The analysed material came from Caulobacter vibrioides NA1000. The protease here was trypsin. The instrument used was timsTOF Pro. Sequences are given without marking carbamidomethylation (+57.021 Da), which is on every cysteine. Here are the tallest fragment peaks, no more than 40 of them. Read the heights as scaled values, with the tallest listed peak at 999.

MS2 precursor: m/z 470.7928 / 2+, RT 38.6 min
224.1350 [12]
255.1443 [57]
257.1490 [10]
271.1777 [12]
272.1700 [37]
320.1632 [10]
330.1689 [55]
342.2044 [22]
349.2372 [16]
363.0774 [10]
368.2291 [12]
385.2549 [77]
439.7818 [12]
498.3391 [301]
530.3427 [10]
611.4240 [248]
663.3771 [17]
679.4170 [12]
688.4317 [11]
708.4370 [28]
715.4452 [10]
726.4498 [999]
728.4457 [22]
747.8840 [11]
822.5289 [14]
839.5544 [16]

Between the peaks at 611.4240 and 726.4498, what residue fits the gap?
The gap comes to 115.0258. The residue that fits is aspartate (D), residue mass 115.0269.

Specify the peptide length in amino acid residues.
A total of 8 residues.

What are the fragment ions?
272.1700 y2; 385.2549 y3; 498.3391 y4; 611.4240 y5; 726.4498 y6; 330.1689 b3; 255.1443 y2-NH3; 368.2291 y3-NH3; 708.4370 y6-H2O; 342.2044 internal IDL

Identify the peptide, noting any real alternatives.
TIDLIIPR [99%]